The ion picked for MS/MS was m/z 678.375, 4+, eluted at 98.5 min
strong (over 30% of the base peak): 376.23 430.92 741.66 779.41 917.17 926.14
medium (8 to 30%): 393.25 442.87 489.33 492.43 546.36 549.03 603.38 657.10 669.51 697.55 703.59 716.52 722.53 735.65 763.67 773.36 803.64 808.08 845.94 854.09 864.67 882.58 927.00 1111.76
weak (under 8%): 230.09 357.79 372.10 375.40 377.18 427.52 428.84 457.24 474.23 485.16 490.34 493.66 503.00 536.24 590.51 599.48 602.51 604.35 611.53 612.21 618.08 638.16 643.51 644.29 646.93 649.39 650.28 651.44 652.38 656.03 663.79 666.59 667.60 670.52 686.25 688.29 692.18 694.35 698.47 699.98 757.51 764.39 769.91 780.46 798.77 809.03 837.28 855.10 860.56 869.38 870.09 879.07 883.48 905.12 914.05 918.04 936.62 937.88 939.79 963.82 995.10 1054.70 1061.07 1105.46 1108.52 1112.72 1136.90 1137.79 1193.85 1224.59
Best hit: [TMT6plex]-TVHFAVVITDGHVTGSPC[Carbamidomethyl]GGIK[TMT6plex] (prob. 0.99)
Intensity explained: 61% | Bond coverage: 13 of 21 | Protein: Collagen alpha-2(VI) chain (COL6A2, P12110) | Organism: Homo sapiens | Observed mass: 2709.471 Da | Peptide ends: one end was not made by the enzyme
Fragment matches: 376.23 (y1); 489.33 (y2); 546.36 (y3); 603.38 (y4); 430.92 (y6 2+); 699.98 (y12 2+); 808.08 (y14 2+); 864.67 (y15 2+); 914.05 (y16 2+); 393.25 (b5 2+); 442.87 (b6 2+); 492.43 (b7 2+); 549.03 (b8 2+); 657.10 (b10 2+); 803.64 (b13 2+); 854.09 (b14 2+); 882.58 (b15 2+); 926.14 (b16 2+); 703.59 (b18 3+); 722.53 (b19 3+); 1111.76 (b20 2+); 741.66 (b20 3+); 779.41 (b21 3+); 917.17 (b16-H2O 2+); 377.18 (y1 13C); 490.34 (y2 13C); 604.35 (y4 13C)

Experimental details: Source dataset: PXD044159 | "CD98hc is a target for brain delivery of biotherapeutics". Sample species: Homo sapiens. Cleaved with trypsin. Spectra were acquired by CID fragmentation; the instrument was Orbitrap Fusion. MS2 resolution: low (0.5 m/z tolerance).